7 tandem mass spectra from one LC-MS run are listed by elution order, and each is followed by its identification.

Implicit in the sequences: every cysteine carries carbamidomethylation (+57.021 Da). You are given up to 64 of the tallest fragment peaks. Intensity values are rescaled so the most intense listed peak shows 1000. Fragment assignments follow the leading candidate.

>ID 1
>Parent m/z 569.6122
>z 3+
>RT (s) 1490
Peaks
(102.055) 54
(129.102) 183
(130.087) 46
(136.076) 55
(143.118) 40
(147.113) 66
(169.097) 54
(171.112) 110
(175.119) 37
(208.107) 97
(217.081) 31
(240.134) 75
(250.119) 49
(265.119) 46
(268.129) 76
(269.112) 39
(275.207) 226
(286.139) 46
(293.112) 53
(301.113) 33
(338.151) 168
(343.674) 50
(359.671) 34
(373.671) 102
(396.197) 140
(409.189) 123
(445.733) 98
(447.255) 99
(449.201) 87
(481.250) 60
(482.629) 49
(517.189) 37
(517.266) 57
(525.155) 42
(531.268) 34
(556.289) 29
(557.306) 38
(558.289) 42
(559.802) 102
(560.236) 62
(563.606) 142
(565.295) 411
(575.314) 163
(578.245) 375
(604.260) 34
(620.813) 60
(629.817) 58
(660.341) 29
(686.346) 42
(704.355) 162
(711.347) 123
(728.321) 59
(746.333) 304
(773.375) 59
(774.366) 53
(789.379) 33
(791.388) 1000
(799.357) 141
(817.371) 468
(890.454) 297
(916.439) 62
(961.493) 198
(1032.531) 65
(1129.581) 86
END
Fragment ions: y1 147.113, y2 275.207, y4 447.255, y5 575.314, y6 704.355, y7 791.388, y7 2+ 396.197, y8 890.454, y8 2+ 445.733, y9 961.493, y9 2+ 481.250, y10 1032.531, y11 1129.581, y11 2+ 565.295, y12 2+ 629.817, y13 2+ 711.347, y14 3+ 517.266, b2 286.139, b3 449.201, b4 578.245, b5 2+ 338.151, b6 746.333, b6 2+ 373.671, b7 817.371, b7 2+ 409.189, b8 916.439, y1-H2O 129.102, y1-NH3 130.087, y5-H2O 557.306, y5-NH3 558.289, y6-H2O 686.346, y6-H2O 2+ 343.674, y7-H2O 773.375, y7-NH3 774.366, y11-H2O 2+ 556.289, y12-H2O 2+ 620.813, b2-H2O 268.129, b2-NH3 269.112, b4-H2O 560.236, b6-H2O 728.321, b7-H2O 799.357, a7 789.379, precursor-H2O 3+ 563.606, internal AV-CO 143.118, internal PA 169.097, internal AV 171.112, internal SE 217.081, internal PAA 240.134, internal YE-CO 265.119, internal YE 293.112, internal QGD 301.113, Imm-E 102.055, Imm-Y 136.076
Assignment: (ac)-DKYEPAAVSEQGDKK (confidence 0.99)
Protein match: Sodium/potassium-transporting ATPase subunit alpha-1 (ATP1A1, P05023)
Organism: Homo sapiens

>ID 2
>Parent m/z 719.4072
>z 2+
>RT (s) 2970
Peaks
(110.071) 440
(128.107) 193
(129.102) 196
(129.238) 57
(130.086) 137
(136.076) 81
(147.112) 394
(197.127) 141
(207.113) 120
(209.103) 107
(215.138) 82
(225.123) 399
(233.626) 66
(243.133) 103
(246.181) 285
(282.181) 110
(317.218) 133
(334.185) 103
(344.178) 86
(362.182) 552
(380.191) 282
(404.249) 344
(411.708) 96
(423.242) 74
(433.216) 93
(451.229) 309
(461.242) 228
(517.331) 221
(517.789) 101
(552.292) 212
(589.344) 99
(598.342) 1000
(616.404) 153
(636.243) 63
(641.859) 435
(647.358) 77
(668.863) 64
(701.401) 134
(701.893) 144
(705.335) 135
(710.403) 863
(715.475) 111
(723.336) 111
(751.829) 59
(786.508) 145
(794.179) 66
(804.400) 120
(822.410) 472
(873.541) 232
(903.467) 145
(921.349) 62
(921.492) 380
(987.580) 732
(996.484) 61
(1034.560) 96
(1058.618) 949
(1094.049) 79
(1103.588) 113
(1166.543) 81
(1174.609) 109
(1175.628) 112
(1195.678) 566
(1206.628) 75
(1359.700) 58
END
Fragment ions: y1 147.112, y2 246.181, y3 317.218, y4 404.249, y5 517.331, y6 616.404, y7 715.475, y8 786.508, y9 873.541, y10 987.580, y11 1058.618, y12 1195.678, y12 2+ 598.342, y13 2+ 641.859, b2 243.133, b3 380.191, b4 451.229, b7 723.336, b8 822.410, b8 2+ 411.708, b9 2+ 461.242, b10 1034.560, b10 2+ 517.789, y1-H2O 129.102, y1-NH3 130.086, b2-H2O 225.123, b3-H2O 362.182, b4-H2O 433.216, b7-H2O 705.335, b8-H2O 804.400, b9-H2O 903.467, b11-H2O 1103.588, b11-H2O 2+ 552.292, b12-H2O 1174.609, a1 128.107, a2 215.138, precursor-H2O 2+ 710.403, internal HA 209.103, Imm-H 110.071
Assignment: (ac)-LSHANSAVVLSAVK (confidence 0.99)

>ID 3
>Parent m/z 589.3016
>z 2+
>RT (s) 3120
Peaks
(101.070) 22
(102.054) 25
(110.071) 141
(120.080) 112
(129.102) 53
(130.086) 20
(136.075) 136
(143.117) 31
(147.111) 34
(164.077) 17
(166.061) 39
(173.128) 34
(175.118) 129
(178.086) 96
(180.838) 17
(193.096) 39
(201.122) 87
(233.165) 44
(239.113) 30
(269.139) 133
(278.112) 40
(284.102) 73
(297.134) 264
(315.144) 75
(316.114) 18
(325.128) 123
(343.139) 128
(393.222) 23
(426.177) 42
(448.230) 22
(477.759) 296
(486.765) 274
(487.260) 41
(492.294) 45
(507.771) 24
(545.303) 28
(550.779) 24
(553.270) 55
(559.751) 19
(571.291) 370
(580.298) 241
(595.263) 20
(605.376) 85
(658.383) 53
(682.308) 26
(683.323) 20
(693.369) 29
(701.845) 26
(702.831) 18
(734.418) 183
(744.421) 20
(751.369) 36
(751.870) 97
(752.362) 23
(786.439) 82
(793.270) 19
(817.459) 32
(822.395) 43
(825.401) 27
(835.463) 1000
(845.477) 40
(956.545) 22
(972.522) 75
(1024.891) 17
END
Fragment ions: y1 175.118, y3 393.222, y4 492.294, y5 605.376, y6 734.418, y7 835.463, y8 972.522, y8 2+ 486.765, b2 343.139, y7-H2O 817.459, y8-H2O 2+ 477.759, b2-H2O 325.128, b3-H2O 426.177, b4-H2O 2+ 278.112, a1 178.086, a2 315.144, precursor-H2O 2+ 580.298, internal HT 239.113, Imm-E 102.054, Imm-H 110.071, Imm-F 120.080, Imm-Y 136.075
Assignment: (ac)-YHTEIVFAR (confidence 0.99)
Protein match: Sodium/potassium-transporting ATPase subunit alpha-1 (ATP1A1, P05023)
Organism: Homo sapiens

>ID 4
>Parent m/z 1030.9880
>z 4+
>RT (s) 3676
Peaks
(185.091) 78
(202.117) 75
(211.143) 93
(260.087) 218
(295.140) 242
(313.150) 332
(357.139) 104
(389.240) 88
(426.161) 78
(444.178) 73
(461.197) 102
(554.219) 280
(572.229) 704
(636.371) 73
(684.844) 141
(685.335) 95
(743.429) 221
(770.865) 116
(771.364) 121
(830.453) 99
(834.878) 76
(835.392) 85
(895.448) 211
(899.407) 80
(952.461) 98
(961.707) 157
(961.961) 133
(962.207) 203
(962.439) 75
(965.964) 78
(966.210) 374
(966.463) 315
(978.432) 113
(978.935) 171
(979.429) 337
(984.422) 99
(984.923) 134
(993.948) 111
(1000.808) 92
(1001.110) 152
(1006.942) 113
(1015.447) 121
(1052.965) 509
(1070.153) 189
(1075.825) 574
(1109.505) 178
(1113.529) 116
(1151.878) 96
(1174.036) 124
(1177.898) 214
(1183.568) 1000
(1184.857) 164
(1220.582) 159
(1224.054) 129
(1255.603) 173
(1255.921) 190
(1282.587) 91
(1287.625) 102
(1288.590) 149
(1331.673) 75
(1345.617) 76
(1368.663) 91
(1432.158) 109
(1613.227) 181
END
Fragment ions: y3 389.240, y7 743.429, y8 830.453, y14 1368.663, y14 2+ 684.844, y16 2+ 770.865, y17 2+ 834.878, y18 2+ 899.407, y19 2+ 979.429, y20 2+ 1052.965, y21 2+ 1109.505, y23 2+ 1224.054, y24 2+ 1288.590, y27 2+ 1432.158, y28 3+ 1000.808, y30 2+ 1613.227, y30 3+ 1075.825, y31 3+ 1113.529, y33 3+ 1183.568, y36 3+ 1287.625, y36 4+ 965.964, b3 260.087, b4 357.139, b5 444.178, b6 572.229, b9 895.448, b5-H2O 426.161, b6-H2O 554.219, internal PS 185.091, internal PL 211.143, internal PSQ-H2O 295.140, internal PSQ 313.150, internal PSQPLL 636.371, y16 2+ isotope 771.364, y36 4+ isotope 966.210, y36 4+ 2nd isotope 966.463
Assignment: SGDPSQPLLPQHSSLETQLFCEQGDGGTEGHSPSGILEK as its M+1 isotope (confidence 0.90)
Protein match: Band 3 anion transport protein (SLC4A1, P02730)
Organism: Homo sapiens

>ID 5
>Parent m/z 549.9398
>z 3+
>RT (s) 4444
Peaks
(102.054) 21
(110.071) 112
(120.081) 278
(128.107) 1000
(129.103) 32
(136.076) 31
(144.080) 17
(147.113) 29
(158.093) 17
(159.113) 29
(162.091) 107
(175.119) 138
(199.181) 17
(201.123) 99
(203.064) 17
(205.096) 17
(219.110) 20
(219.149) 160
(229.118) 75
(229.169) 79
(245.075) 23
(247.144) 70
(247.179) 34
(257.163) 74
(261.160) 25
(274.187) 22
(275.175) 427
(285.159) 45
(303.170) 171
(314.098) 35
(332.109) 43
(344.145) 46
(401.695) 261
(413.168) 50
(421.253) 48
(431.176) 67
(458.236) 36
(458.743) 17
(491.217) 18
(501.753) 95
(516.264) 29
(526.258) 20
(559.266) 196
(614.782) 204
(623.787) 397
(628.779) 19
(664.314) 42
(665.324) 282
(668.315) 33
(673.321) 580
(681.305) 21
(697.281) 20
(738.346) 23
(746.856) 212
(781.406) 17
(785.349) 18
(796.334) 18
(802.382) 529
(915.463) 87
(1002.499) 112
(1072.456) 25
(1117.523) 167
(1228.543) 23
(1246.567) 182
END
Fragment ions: y1 175.119, y2 274.187, y3 421.253, y5 665.324, y6 802.382, y6 2+ 401.695, y7 915.463, y7 2+ 458.236, y8 1002.499, y8 2+ 501.753, y9 1117.523, y9 2+ 559.266, y10 1246.567, y10 2+ 623.787, y11 2+ 673.321, y12 2+ 746.856, b2 303.170, y1-NH3 158.093, y2-NH3 257.163, y6-NH3 785.349, y10-H2O 2+ 614.782, y11-H2O 2+ 664.314, y12-NH3 2+ 738.346, b2-H2O 285.159, a1 128.107, a2 275.175, internal SI 201.123, internal DS 203.064, internal FV-CO 219.149, internal VE 229.118, internal ED 245.075, internal FV 247.144, internal EDS-H2O 314.098, internal EDS 332.109, internal VED 344.145, internal VEDS 431.176, Imm-E 102.054, Imm-H 110.071, Imm-F 120.081
Assignment: (ac)-LFVEDSIHDEFVR (confidence 0.99)
Protein match: Cytosolic 10-formyltetrahydrofolate dehydrogenase (ALDH1L1, O75891)
Organism: Homo sapiens

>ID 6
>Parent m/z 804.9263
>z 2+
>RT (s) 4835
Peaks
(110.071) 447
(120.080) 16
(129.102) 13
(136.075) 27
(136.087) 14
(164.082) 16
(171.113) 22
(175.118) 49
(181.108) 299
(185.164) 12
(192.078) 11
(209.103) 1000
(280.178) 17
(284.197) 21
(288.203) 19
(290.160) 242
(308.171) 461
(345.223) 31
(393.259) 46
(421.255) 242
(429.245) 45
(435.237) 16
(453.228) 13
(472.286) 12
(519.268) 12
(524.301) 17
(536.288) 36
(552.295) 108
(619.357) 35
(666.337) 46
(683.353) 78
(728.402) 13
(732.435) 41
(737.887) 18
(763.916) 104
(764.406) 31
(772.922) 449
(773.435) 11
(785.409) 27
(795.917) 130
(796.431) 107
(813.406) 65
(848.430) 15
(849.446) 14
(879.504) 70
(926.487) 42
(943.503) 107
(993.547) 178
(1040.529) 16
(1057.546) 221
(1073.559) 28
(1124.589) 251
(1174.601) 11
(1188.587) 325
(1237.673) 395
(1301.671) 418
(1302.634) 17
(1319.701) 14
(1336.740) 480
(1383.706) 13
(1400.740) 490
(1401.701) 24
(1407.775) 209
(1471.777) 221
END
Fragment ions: y1 175.118, y2 288.203, y3 435.237, y4 536.288, y5 683.353, y6 796.431, y7 943.503, y8 1057.546, y9 1188.587, y10 1301.671, y11 1400.740, y12 1471.777, b2 209.103, b3 308.171, b4 421.255, b5 552.295, b6 666.337, b7 813.406, b8 926.487, b9 1073.559, b10 1174.601, y4-CH4SO 472.286, y5-CH4SO 619.357, y6-CH4SO 732.435, y7-CH4SO 879.504, y8-CH4SO 993.547, y8-NH3 1040.529, y9-CH4SO 1124.589, y10-CH4SO 1237.673, y11-CH4SO 1336.740, y11-NH3 1383.706, y12-CH4SO 1407.775, b3-H2O 290.160, a2 181.108, a3 280.178, a4 393.259, a5 524.301, a7 785.409, precursor-CH4SO 2+ 772.922, precursor-H2O 2+ 795.917, internal AV 171.113, internal AVL 284.197, Imm-H 110.071, Imm-F 120.080
Assignment: HAVLMNFLFTM(ox)LR (confidence 0.99)
Protein match: Coatomer subunit gamma-1 (COPG1, Q9Y678)
Organism: Homo sapiens

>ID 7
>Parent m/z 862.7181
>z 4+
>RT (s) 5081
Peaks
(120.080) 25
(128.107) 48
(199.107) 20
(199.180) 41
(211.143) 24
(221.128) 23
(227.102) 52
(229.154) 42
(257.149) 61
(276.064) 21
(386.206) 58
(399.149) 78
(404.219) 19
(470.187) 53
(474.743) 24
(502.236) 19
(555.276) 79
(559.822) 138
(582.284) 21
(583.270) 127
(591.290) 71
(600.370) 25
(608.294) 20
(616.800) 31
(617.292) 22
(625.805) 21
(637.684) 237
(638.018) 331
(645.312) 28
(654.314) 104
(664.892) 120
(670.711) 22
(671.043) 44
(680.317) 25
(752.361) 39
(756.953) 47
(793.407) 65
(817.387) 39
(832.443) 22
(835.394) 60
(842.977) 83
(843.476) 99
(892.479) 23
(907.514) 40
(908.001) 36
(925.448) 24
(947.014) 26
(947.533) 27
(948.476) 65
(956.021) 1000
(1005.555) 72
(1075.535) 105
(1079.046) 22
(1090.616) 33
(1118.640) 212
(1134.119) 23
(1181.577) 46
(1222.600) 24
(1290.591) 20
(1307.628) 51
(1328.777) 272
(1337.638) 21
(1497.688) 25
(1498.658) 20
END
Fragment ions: y6 600.370, y11 1118.640, y11 2+ 559.822, y13 1328.777, y13 2+ 664.892, y15 2+ 756.953, y17 2+ 842.977, y19 2+ 956.021, y19 3+ 637.684, y20 2+ 1005.555, y20 3+ 670.711, y22 2+ 1090.616, y23 2+ 1134.119, b2 257.149, b3 404.219, b6 752.361, b10 1181.577, y9-NH3 947.533, y19-H2O 2+ 947.014, b3-H2O 386.206, b7-H2O 835.394, b8-H2O 948.476, b12-H2O 1307.628, a1 128.107, a2 229.154, internal PE-CO 199.107, internal LP 211.143, internal PE 227.102, internal PEGD 399.149, internal PEGDA 470.187, internal PEGDAL 583.270, Imm-F 120.080, y19 3+ isotope 638.018, y20 3+ isotope 671.043, y17 2+ isotope 843.476
Assignment: (ac)-LTFFNSTLNTSGLVPEGDALPIPGAHRPGVVTK (confidence 0.90)
Protein match: Cytosolic 10-formyltetrahydrofolate dehydrogenase (ALDH1L1, O75891)
Organism: Homo sapiens

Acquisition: Species of origin: Homo sapiens. Digestion was done with trypsin. Fragmentation = HCD.